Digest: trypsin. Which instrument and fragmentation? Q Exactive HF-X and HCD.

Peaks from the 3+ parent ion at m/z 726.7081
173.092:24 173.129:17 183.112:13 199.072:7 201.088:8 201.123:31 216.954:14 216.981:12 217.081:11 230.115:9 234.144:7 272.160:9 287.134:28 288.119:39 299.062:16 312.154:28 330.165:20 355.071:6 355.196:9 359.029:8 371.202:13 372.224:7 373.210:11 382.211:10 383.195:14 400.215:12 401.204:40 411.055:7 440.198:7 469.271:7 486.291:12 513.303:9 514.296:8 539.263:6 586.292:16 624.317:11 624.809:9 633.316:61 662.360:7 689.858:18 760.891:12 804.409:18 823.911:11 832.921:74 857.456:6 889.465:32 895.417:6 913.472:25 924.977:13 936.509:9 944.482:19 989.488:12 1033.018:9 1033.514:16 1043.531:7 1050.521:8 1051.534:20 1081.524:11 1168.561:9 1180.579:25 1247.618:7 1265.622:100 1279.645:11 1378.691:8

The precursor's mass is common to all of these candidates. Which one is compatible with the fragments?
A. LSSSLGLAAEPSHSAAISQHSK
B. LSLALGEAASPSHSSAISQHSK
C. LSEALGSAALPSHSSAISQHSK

C fits best.

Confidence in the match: confident
What each peak is: 173.092 -> internal EA-CO; 173.129 -> a2; 183.112 -> b2-H2O; 199.072 -> internal SE-H2O; 201.088 -> internal EA; 201.123 -> b2; 217.081 -> internal SE; 230.115 -> internal SAA; 234.144 -> y2; 272.160 -> internal SAI; 287.134 -> internal GSAA; 288.119 -> internal SEA; 312.154 -> b3-H2O; 330.165 -> b3; 371.202 -> y3; 373.210 -> a4; 383.195 -> b4-H2O; 401.204 -> b4; 486.291 -> a5; 514.296 -> b5; 586.292 -> y5; 624.317 -> y12-H2O++; 624.809 -> y12-NH3++; 633.316 -> y12++; 689.858 -> y13++; 760.891 -> y15++; 804.409 -> y16++; 823.911 -> y17-H2O++; 832.921 -> y17++; 857.456 -> y8; 889.465 -> y18++; 924.977 -> y19++; 944.482 -> y9; 989.488 -> y20++; 1033.018 -> y21++; 1033.514 -> y21++ M+1; 1081.524 -> y10; 1168.561 -> y11; 1247.618 -> y12-H2O; 1265.622 -> y12; 1378.691 -> y13